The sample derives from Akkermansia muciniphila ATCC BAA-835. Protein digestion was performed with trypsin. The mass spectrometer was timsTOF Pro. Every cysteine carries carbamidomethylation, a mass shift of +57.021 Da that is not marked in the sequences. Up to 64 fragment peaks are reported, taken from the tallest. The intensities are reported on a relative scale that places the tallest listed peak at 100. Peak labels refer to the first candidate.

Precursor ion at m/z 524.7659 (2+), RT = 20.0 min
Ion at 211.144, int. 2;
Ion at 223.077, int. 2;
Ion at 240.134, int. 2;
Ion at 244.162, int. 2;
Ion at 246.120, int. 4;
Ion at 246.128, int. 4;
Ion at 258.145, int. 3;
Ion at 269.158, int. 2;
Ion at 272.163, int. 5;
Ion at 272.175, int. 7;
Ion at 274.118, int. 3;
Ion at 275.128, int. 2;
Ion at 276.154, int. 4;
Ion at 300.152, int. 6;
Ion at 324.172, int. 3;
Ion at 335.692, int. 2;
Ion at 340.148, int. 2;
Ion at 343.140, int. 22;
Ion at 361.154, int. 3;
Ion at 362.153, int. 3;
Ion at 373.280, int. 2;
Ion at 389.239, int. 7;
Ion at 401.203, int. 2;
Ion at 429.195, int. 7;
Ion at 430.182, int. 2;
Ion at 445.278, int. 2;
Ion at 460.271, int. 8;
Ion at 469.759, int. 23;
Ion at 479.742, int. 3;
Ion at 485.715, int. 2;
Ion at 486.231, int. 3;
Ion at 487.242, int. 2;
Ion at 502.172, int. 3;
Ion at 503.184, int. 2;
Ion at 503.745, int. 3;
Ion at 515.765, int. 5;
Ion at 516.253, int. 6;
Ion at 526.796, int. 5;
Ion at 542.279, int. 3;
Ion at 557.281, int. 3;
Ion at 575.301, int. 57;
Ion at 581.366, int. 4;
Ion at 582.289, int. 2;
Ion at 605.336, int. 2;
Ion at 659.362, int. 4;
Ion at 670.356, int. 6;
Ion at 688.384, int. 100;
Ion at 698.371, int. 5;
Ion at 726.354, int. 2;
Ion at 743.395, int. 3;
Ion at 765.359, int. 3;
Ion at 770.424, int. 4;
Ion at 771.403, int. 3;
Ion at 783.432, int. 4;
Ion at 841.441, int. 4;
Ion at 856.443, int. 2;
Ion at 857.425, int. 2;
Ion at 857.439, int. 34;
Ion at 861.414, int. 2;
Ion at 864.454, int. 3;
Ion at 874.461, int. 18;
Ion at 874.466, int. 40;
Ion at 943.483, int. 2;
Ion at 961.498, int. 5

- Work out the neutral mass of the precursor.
  A neutral mass of 1047.517 Da follows from (m/z − 1.00728) × 2.

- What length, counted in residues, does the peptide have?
  The peptide is 9 residues long.

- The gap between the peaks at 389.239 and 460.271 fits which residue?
  The step is 71.032; alanine (A) has residue mass 71.037 and matches it.

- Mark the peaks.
  276.154 is y2; 389.239 is y3; 460.271 is y4; 575.301 is y5; 688.384 is y6; 874.466 is y7; 961.498 is y8; 361.154 is b3; 258.145 is y2-H2O; 335.692 is y6-H2O(2+); 856.443 is y7-H2O; 857.439 is y7-NH3; 943.483 is y8-H2O; 343.140 is b3-H2O; 515.765 is precursor-H2O(2+); 516.253 is precursor-NH3(2+); 274.118 is internal-SW; 300.152 is internal-LDA; 429.195 is internal-DALE; 486.231 is internal-WLDA

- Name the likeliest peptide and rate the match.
  SSWLDALEK (99%)